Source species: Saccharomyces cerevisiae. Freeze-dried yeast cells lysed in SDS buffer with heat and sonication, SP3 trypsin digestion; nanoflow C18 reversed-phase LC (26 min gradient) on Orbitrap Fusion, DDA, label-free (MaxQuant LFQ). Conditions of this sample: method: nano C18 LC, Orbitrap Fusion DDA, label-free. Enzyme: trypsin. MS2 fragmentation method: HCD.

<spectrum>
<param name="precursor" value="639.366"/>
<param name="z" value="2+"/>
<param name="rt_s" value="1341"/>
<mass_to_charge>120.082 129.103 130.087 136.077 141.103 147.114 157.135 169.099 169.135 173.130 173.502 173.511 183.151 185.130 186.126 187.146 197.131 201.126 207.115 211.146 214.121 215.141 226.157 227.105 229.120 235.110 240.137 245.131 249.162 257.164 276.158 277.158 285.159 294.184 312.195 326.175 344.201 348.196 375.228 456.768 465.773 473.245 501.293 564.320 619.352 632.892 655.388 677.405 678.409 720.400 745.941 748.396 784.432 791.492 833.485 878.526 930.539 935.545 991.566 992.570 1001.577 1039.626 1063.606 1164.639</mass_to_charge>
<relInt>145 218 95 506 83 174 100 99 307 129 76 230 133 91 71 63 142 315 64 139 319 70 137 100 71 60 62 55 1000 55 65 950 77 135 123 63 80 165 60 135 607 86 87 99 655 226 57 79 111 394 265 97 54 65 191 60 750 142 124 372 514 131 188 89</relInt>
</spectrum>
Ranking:
#1 IYAPLTPFVEK (confidence 99%)
Elemental formula: C63H96N12O16
Calculated monoisotopic mass: 1276.7067 Da
Intensity explained: 69%
Backbone bonds with an ion: 9 of 10
Source protein: D-arabinono-1,4-lactone oxidase (ALO1, P54783)
Protein positions: 272-282
Protein's organism: Saccharomyces cerevisiae
Fragment assignments: 147.114 y1; 276.158 y2; 375.228 y3; 619.352 y5; 720.400 y6; 833.485 y7; 930.539 y8; 465.773 y8^2; 1001.577 y9; 501.293 y9^2; 1164.639 y10; 277.158 b2; 348.196 b3; 129.103 y1-H2O; 130.087 y1-NH3; 456.768 y8-H2O^2; 249.162 a2; 141.103 internal AP-CO; 169.099 internal AP; 183.151 internal PL-CO; 187.146 internal LT-CO; 197.131 internal LT-H2O; 201.126 internal VE-CO; 207.115 internal YA-CO; 211.146 internal PL; 215.141 internal LT; 229.120 internal VE; 235.110 internal YA; 245.131 internal PF; 294.184 internal PLT-H2O; 312.195 internal PLT; 344.201 internal PFV; 473.245 internal PFVE; 655.388 internal PLTPFV; 120.082 imm. F; 136.077 imm. Y